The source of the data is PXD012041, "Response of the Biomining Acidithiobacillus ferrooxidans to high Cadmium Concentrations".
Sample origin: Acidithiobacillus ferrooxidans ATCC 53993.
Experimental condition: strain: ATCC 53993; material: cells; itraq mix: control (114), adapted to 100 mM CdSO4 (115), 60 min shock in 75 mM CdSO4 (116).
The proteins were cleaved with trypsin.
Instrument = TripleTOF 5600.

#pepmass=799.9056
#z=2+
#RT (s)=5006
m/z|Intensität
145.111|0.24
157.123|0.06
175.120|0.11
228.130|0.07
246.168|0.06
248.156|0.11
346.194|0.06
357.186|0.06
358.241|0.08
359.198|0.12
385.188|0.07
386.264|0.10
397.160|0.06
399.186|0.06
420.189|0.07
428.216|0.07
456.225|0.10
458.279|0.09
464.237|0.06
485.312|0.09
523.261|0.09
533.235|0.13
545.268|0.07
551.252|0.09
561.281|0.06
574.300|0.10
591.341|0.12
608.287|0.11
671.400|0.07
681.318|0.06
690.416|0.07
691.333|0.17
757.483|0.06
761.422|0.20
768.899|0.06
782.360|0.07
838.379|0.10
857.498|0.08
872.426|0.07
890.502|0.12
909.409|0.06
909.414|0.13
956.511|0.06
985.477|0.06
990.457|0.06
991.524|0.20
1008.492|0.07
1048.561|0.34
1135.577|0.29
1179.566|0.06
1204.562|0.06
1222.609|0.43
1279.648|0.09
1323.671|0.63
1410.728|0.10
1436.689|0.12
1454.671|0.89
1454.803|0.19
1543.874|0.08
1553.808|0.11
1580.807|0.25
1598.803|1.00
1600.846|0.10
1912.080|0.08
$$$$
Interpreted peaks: 175.12 is y1+ +R, 761.42 is y7+, 991.52 is y9+ +TE, 1048.56 is y10+ +G, 1135.58 is y11+ +S, 1222.61 is y12+ +S, 1323.67 is y13+ +T, 464.24 is b3+ +(+144.10)-MTS, 551.25 is b4+ +S, 608.29 is b5+ +G, 838.38 is b7+ +TE, 909.41 is b8+ +A, 1008.49 is b9+ +V, 574.30 is y5-NH3+, 691.33 is b6-H2O+, 990.46 is b9-H2O+, 248.16 is a1+, 1598.80 is parent+, 145.11 is intact tag
Top candidate: (+144.10)-MTSSGTEAVMTAIR (99%)
Chemical formula: C62[13C]3H115N18[15N]O23S2
Calculated monoisotopic mass: 1597.7926 Da
Mass error: +2.6 ppm
Share of listed intensity explained: 48%
Backbone bonds with an ion: 9 of 13
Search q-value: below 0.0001
Order not shown by the fragments: T6-E7, M10-I13